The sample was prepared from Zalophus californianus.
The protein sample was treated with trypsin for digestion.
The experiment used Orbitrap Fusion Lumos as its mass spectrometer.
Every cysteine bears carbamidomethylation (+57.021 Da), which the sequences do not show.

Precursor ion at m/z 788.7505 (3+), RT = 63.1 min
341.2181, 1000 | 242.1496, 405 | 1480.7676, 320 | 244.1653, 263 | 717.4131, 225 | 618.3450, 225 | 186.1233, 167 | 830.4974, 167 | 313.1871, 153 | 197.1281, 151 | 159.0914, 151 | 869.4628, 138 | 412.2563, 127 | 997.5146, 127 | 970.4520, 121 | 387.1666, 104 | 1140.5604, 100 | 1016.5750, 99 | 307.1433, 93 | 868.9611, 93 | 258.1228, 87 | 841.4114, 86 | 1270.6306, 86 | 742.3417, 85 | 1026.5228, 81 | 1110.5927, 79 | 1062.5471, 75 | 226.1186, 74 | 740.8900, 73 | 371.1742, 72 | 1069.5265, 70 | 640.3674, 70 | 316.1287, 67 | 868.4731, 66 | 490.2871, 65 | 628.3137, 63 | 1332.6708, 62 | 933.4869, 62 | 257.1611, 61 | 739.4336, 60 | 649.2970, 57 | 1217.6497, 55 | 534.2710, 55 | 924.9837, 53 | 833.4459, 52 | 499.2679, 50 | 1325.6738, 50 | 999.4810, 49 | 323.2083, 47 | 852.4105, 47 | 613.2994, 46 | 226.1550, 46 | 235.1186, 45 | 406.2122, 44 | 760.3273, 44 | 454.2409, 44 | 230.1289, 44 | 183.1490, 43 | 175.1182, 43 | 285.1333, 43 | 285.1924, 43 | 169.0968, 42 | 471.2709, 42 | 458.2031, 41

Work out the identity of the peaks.
- 341.2181: y3+
- 242.1496: b3+
- 1480.7676: y13+
- 244.1653: y2+
- 186.1233: int(GK)
- 313.1871: b4+
- 159.0914: Imm-W
- 869.4628: y16++ isotope
- 412.2563: y4+
- 997.5146: y9+
- 387.1666: int(AWE)
- 868.9611: y16++
- 258.1228: int(AW)
- 1270.6306: y11+
- 742.3417: int(PLCIEE)
- 1026.5228: y18++
- 1110.5927: y10+
- 740.8900: y13++
- 371.1742: int(PLC)
- 640.3674: y6+
- 316.1287: int(WE)
- 868.4731: y8+
- 628.3137: b6+
- 933.4869: y17++
- 257.1611: int(AGK)
- 739.4336: y7+
- 924.9837: y17-NH3++
- 833.4459: y15++
- 499.2679: b5+
- 323.2083: y3-H2O+
- 613.2994: int(PLCIE)
- 226.1550: y2-H2O+
- 230.1289: int(AW-CO)
- 285.1924: a4+
- 169.0968: int(AP)
- 471.2709: a5+
- 458.2031: int(AWEA)

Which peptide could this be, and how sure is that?
* AAVAWEAGKPLCIEEVEVAPPK (confidence 99%)

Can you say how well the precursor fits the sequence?
Since the calculated m/z is 788.7471, the error works out to +4.3 ppm.

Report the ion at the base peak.
Identity of m/z 341.2181: y3+ - the last 3 residues (PPK), charge 1+.

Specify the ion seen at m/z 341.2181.
m/z 341.2181: y3+, the last 3 residues (PPK), charge 1+.

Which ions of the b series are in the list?
b3, b4, b5 and b6.